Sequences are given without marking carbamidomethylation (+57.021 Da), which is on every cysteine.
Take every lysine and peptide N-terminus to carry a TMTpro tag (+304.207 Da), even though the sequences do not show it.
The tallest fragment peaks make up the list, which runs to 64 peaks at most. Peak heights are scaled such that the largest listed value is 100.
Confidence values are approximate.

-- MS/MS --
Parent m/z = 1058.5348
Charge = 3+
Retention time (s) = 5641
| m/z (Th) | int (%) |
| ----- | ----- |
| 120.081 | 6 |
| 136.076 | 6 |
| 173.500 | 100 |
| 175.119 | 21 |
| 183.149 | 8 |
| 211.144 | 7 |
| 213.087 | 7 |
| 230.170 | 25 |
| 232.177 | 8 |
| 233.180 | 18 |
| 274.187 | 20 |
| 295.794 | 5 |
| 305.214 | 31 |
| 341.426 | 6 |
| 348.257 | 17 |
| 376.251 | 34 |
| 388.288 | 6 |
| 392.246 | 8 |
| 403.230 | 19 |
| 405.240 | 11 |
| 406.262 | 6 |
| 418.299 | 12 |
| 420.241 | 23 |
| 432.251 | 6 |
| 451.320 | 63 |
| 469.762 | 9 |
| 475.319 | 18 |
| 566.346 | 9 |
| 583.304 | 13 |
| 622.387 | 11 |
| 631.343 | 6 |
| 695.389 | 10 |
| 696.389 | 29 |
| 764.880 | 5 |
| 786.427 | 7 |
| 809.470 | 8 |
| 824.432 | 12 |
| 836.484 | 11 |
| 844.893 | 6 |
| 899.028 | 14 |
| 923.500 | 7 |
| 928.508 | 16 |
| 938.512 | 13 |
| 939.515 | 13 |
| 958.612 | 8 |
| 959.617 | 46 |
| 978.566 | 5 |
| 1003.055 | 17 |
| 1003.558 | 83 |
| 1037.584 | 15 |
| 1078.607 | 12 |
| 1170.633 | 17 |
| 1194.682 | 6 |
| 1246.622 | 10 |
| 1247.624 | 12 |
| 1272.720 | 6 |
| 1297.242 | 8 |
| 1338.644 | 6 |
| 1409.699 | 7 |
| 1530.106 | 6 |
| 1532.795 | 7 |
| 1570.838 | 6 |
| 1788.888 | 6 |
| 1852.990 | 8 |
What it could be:
1. DYIIEVMDSSM(ox)PLIGEHVEEDK (prob. 50%)
2. DYIIEVM(ox)DSSMPLIGEHVEEDK (prob. 45%)
Protein match: Synapsin-3 (Syn3, O70441)
Residues: 360-381
Taxon: Rattus norvegicus
Observed mass: 3172.583 Da
Ion assignments (first sequence): 136.076 Y immonium, 305.214 intact tag, 392.246 a1, 420.241 b1, 451.320 y1, 566.346 y2, 583.304 b2, 695.389 y3, 696.389 b3, 809.470 b4, 824.432 y4, 923.500 y5, 938.512 b5, 939.515 b5 13C, 1037.584 b6, 1246.622 y8, 1247.624 y8 13C

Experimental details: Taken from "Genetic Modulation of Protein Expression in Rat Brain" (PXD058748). The sample derives from Rattus norvegicus. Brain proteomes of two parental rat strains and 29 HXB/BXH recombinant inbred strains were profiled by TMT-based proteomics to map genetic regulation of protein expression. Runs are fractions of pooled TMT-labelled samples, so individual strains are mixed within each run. Recorded for this sample: material: whole brain. Protease: trypsin. Which instrument and fragmentation? Orbitrap Fusion and HCD.